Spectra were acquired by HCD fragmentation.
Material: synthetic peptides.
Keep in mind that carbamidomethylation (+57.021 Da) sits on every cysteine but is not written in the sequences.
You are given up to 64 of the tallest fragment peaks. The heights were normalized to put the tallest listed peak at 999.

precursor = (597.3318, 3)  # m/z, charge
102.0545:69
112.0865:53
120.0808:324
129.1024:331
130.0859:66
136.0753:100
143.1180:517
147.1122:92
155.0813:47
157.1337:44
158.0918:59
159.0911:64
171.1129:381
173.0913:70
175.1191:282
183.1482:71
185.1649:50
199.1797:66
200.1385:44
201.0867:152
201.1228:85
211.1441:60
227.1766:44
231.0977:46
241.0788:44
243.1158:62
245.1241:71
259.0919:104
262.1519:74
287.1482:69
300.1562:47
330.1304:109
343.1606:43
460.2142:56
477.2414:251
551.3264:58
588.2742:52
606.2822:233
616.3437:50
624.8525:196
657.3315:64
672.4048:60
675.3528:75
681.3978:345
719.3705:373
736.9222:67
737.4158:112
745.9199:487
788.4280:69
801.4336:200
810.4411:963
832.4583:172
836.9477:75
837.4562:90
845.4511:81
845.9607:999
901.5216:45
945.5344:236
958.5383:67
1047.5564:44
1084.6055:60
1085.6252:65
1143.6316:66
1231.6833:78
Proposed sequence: VAEELFRLILENTSR
Estimated confidence: very high
Mods: none
Chemical formula: C79H132N22O25
Theoretical neutral mass: 1788.9734 Da
Precursor error: +0.1 ppm
Intensity explained: 82%
Residues whose order the peaks leave open: N12-T13
Peak identities:
mz,ion
102.0545,Imm-E
112.0865,Imm-R-NH3
120.0808,Imm-F
143.1180,a2
158.0918,y1-NH3
171.1129,b2
173.0913,int AE-CO
175.1191,y1
199.1797,int LI-CO
201.0867,int AE
227.1766,int LI
231.0977,int EE-CO
245.1241,y2-NH3
259.0919,int EE
262.1519,y2
300.1562,b3
330.1304,int AEE
460.2142,y4-NH3
477.2414,y4
551.3264,y9++
588.2742,y5-H2O
606.2822,y5
616.3437,y10-NH3++
624.8525,y10++
681.3978,y11++
719.3705,y6
736.9222,y12-H2O++
737.4158,y12-NH3++
745.9199,y12++
801.4336,y13-H2O++
810.4411,y13++
832.4583,y7
836.9477,y14-H2O++
837.4562,y14-NH3++
845.4511,b7
845.9607,y14++
945.5344,y8
958.5383,b8
1084.6055,y9-NH3
1231.6833,y10-NH3